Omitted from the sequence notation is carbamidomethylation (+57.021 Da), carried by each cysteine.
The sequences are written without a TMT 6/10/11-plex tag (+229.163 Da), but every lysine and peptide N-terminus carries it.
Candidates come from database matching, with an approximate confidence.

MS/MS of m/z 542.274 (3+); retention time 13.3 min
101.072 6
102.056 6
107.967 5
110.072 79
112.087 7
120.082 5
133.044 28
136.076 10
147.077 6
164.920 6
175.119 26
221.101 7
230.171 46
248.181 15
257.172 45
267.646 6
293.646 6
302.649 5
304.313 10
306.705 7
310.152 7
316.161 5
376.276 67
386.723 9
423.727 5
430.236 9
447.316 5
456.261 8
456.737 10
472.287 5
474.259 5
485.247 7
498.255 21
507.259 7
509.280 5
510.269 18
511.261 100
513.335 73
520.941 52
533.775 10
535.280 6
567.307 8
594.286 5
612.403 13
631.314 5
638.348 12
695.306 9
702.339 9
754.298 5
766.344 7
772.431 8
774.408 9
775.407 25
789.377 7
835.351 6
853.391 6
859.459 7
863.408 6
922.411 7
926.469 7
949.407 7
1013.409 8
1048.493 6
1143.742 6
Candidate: GM[Oxidation]TCASCVHK
Assignment confidence: 99%
Modified residues: oxidation on M2; Bonds covered: 7 of 9; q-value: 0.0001; Measured neutral mass: 1623.800 Da
Peak annotations: Imm-H 110.072, Imm-C(cam) 133.044, cleaved tag 230.171, y2(2+) 257.172, y3(2+) 306.705, y1 376.276, y4(2+) 386.723, y5(2+) 430.236, y2 513.335, precursor-CH4SO(3+) 520.941, b3 535.280, y3 612.403, b4 695.306, b5 766.344, y4 772.431, b6-CH4SO 789.377, y5 859.459, b7-CH4SO 949.407, b7 1013.409

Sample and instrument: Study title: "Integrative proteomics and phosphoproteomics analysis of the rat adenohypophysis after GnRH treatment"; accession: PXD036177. Sample species: Rattus norvegicus. Digestion enzyme: trypsin. MS2 spectra: HCD, acquired on Q Exactive HF.